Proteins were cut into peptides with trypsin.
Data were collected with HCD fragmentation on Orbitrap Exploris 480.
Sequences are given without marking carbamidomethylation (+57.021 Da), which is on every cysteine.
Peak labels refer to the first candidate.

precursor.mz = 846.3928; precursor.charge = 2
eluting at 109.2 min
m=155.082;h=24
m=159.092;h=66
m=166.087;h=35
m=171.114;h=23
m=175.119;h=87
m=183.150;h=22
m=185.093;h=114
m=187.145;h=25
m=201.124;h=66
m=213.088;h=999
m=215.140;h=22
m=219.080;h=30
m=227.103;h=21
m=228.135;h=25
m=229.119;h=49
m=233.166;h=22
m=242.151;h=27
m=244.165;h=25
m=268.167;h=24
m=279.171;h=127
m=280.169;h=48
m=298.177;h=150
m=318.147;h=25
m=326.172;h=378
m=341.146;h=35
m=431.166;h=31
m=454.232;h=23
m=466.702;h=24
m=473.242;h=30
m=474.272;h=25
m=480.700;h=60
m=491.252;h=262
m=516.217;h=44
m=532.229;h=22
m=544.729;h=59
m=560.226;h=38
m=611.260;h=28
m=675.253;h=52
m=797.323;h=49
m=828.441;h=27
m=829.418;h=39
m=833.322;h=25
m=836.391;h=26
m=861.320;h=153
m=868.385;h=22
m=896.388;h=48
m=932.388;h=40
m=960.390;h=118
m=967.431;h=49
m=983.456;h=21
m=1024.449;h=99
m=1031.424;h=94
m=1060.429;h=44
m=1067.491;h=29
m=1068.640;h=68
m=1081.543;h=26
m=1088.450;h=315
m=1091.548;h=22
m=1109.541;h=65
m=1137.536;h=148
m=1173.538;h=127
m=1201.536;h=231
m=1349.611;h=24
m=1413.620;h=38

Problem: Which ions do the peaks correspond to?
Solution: 155.082 -> b2-64, 166.087 -> y1, 219.080 -> b2, 228.135 -> int VAG, 242.151 -> int AGL, 268.167 -> int GLP, 279.171 -> y2, 326.172 -> int LPD, 431.166 -> b8(2+), 473.242 -> y4-18, 480.700 -> b9(2+), 491.252 -> y4, 516.217 -> b10(2+), 544.729 -> b11(2+), 560.226 -> b5, 611.260 -> b6-64, 675.253 -> b6, 797.323 -> b8-64, 861.320 -> b8, 896.388 -> b9-64, 960.390 -> b9, 967.431 -> b10-64, 1024.449 -> b11-64, 1031.424 -> b10, 1088.450 -> b11, 1137.536 -> b12-64, 1173.538 -> a12, 1201.536 -> b12, 1349.611 -> b14-64, 1413.620 -> b14

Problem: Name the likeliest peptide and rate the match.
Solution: M[Oxidation]AFGHDGEVAGLPDIF - high